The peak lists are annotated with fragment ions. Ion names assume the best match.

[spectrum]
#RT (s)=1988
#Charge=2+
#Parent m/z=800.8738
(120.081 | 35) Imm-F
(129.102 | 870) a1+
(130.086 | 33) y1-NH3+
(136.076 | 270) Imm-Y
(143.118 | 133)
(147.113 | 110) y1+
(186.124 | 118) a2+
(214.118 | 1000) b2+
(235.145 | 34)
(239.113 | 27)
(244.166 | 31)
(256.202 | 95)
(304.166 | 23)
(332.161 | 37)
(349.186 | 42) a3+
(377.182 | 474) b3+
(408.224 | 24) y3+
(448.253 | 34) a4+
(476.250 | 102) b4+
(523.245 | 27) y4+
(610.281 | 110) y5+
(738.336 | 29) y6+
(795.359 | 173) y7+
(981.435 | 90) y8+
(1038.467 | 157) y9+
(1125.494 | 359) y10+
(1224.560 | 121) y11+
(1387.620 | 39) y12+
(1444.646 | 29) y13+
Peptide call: (+57.02)-VGYVSGWGQSDNFK, 0.85
PTMs: carbamidomethylation on the N-terminus
Formula: C72H101N19O23
Error: +0.8 ppm
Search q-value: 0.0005
Protein's organism: Homo sapiens
Measured neutral mass: 1599.733 Da
Residues the ladder does not order: N12-F13

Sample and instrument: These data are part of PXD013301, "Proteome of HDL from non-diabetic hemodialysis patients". Source species: Homo sapiens. Experimental condition: material: HDL from plasma; clinical group: healthy control (potential kidney donor). Enzyme: trypsin. What were the spectra measured on? Q Exactive.